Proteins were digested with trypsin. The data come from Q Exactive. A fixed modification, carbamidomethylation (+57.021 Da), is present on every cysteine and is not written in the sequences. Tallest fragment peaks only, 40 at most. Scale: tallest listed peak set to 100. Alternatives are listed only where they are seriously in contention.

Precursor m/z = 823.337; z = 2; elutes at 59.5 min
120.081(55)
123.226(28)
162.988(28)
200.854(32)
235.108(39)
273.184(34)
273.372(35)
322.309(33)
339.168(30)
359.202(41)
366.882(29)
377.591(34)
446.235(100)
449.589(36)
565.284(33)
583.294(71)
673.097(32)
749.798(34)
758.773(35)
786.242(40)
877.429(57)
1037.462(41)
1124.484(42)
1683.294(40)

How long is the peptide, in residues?
14 amino acid residues.

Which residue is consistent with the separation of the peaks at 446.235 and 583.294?
The residue mass of histidine (H) is 137.059, which matches the gap of 137.059.

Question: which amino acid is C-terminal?
Arginine (R)

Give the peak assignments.
y3 359.202; y4 446.235; y5 583.294; y7 877.429; y8 1037.462; y9 1124.484; y13++ 749.798; y5-H2O 565.284; a2 235.108; imm(F) 120.081

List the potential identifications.
FDGSDSCFFHSSPR (confident)

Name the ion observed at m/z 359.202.
The peak at m/z 359.202 comes from y3, that is, the last 3 residues (SPR), charge 1+.